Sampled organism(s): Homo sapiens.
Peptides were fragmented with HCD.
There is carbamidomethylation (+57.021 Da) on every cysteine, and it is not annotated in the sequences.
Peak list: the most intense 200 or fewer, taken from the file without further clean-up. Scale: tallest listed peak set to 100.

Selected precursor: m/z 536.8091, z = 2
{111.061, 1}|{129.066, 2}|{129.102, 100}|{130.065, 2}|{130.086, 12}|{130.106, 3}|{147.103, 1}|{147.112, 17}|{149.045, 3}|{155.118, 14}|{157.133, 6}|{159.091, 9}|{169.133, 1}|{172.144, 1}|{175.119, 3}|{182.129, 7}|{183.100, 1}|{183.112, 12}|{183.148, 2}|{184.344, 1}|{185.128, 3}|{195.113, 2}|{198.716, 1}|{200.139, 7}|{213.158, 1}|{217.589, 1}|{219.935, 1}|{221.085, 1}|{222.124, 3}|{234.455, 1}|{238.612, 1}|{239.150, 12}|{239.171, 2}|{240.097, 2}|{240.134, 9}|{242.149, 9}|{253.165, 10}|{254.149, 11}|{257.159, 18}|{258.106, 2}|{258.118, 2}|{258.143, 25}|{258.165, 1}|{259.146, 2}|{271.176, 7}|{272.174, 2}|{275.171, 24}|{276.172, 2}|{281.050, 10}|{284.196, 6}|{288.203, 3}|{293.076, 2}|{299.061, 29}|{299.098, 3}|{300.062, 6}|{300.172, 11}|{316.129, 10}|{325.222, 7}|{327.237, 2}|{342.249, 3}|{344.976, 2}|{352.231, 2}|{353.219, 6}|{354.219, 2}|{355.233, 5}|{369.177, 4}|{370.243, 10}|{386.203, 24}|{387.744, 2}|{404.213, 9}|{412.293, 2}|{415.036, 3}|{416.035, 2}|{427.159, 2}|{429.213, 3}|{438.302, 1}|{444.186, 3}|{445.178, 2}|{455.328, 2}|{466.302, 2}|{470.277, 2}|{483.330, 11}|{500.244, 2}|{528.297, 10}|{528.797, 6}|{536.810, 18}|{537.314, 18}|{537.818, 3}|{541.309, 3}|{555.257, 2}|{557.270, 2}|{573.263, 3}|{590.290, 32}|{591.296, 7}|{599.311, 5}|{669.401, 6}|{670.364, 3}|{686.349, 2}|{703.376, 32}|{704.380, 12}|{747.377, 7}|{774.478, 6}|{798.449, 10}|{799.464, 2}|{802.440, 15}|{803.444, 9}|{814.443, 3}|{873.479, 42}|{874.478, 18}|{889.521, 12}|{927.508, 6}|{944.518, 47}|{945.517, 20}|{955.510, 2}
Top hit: KAAVLWEQK (very high)
Monoisotopic mass: 1071.6077 Da; Precursor mass error: -3.8 ppm; Explained intensity: 76%; Cleavages seen: 8 of 8
Peak assignments:
| m/z | ion |
|---|---|
| 129.10 | y1-H2O |
| 130.09 | y1-NH3 |
| 130.11 | y1-H2O iso1 |
| 147.11 | y1 |
| 159.09 | immonium W |
| 172.14 | a2 |
| 182.13 | b2-H2O |
| 183.11 | b2-NH3 |
| 200.14 | b2 |
| 213.16 | int VL |
| 240.10 | int EQ-H2O |
| 242.15 | int AAV |
| 253.17 | b3-H2O |
| 254.15 | b3-NH3 |
| 257.16 | y2-H2O |
| 258.11 | int EQ |
| 258.14 | y2-NH3 |
| 259.15 | y2-NH3 iso1 |
| 271.18 | b3 |
| 272.17 | int LW-CO |
| 275.17 | y2 |
| 276.17 | y2 iso1 |
| 284.20 | int AVL |
| 300.17 | int LW |
| 316.13 | int WE |
| 342.25 | a4 |
| 352.23 | b4-H2O |
| 353.22 | b4-NH3 |
| 354.22 | b4-NH3 iso1 |
| 355.23 | int AAVL |
| 370.24 | b4 |
| 386.20 | y3-H2O |
| 404.21 | y3 |
| 429.21 | int LWE |
| 444.19 | int WEQ |
| 466.30 | b5-NH3 |
| 470.28 | int AVLW |
| 483.33 | b5 |
| 528.30 | p-NH3^2+ |
| 528.80 | p-NH3^2+ iso1 |
| 536.81 | p^2+ |
| 537.31 | p^2+ iso1 |
| 537.82 | p^2+ iso2 |
| 557.27 | int LWEQ |
| 573.26 | y4-NH3 |
| 590.29 | y4 |
| 591.30 | y4 iso1 |
| 669.40 | b6 |
| 686.35 | y5-NH3 |
| 703.38 | y5 |
| 704.38 | y5 iso1 |
| 798.45 | b7 |
| 802.44 | y6 |
| 803.44 | y6 iso1 |
| 873.48 | y7 |
| 874.48 | y7 iso1 |
| 944.52 | y8 |
| 945.52 | y8 iso1 |